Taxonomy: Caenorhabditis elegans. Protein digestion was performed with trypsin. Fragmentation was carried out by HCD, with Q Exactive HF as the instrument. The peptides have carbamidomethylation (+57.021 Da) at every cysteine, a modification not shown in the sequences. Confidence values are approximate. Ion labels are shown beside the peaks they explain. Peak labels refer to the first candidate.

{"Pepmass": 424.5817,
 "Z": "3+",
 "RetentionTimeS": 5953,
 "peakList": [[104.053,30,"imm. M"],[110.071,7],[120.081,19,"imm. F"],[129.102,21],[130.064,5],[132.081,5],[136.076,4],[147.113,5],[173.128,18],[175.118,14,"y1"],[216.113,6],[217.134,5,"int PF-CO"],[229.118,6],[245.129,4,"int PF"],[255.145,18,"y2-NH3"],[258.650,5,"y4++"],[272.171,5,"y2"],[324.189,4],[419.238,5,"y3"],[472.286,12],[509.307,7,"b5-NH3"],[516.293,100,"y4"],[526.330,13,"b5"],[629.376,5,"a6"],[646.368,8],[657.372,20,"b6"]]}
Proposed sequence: KLAVNMVPFPR [confident]
Formula: C59H98N16O13S; Theoretical neutral mass: 1270.7220 Da; Mass error: +1.0 ppm; Share of listed intensity explained: 71%; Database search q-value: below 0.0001; Residues whose order the peaks leave open: K1-N5